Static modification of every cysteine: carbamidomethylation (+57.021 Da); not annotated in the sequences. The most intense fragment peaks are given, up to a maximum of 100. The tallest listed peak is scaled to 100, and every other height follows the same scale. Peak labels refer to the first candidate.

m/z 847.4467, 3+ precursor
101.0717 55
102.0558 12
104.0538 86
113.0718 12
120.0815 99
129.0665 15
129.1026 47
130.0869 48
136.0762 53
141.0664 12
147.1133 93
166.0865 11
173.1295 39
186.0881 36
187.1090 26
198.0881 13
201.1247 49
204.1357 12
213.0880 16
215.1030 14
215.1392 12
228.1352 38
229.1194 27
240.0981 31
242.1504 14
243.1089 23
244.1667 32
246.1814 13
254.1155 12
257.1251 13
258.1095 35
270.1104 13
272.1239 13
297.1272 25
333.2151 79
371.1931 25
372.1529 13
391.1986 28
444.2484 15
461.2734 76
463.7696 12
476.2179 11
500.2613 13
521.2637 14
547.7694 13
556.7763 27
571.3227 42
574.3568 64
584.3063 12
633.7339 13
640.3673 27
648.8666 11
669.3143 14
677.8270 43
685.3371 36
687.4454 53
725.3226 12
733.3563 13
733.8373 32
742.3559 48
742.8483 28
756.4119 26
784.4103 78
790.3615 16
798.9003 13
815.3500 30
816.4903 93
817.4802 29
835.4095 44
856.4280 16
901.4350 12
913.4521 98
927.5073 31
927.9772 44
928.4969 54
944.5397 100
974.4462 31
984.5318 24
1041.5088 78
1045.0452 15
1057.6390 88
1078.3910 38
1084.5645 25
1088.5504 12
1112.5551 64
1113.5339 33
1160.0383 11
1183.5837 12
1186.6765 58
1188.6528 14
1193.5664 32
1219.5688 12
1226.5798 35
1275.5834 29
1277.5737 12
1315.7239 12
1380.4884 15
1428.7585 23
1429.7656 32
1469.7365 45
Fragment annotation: y(1)+ +K at 147.11, y(2)+ +V at 246.18, y(3)+ +S at 333.22, y(4)+ +Q at 461.27, y(5)+ +I at 574.36, y(6)+ +L at 687.45, y(7)+ +E at 816.49, y(8)+ +Q at 944.54, y(9)+ +L at 1057.64, y(10)+ +E at 1186.68, y(12)+ +NQ at 1428.76, y(16)++ at 928.50, b(2)+ +AN at 186.09, b(3)+ +A at 257.13, b(5)+ +SR at 500.26, b(7)+ +GQ at 685.34, b(8)+ +V at 784.41, b(9)+ +E at 913.45, b(10)+ +Q at 1041.51, b(10)++ at 521.26, b(11)+ +A at 1112.56, b(11)++ at 556.78, b(12)+ +N at 1226.58, b(13)++ +Q at 677.83, b(14)++ +E at 742.36, b(15)++ +L at 798.90, y(1)-H2O+ at 129.10, y(1)-NH3+ at 130.09, y(4)-NH3+ at 444.25, y(8)-NH3+ at 927.51, y(8)-H2O++ at 463.77, y(11)-H2O++ at 648.87, b(3)-NH3+ at 240.10, b(11)-H2O++ at 547.77, b(13)-NH3++ at 669.31, b(14)-H2O++ at 733.36, b(14)-NH3++ at 733.84, a(8)+ at 756.41, int(SV) at 187.11, int(VE-CO) at 201.12, int(QV) at 228.14, int(VE) at 229.12, int(LQ) at 242.15, int(NQ) at 243.11, int(EQ) at 258.11, int(QEL) at 371.19, int(NQE) at 372.15, imm(Q) at 101.07, imm(E) at 102.06, y(12)+ isotope at 1429.77
Possible identities:
- ANASRGQVEQANQELQELIQSVK	99%
PTMs: none | Monoisotopic mass: 2539.2990 Da | Error: +7.6 ppm | Cleavages seen: 19 of 22 | Protein: Laminin subunit beta-2 (LAMB2, P55268) | Protein positions: 1498-1520 | Observed mass: 2539.318 Da

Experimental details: The sample analysed here came from Homo sapiens. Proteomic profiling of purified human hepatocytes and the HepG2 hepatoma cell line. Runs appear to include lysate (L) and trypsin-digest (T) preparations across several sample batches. Recorded for this sample: method: Q Exactive, LC-MS/MS. The peptides result from digestion with trypsin. MS/MS fragmentation: HCD.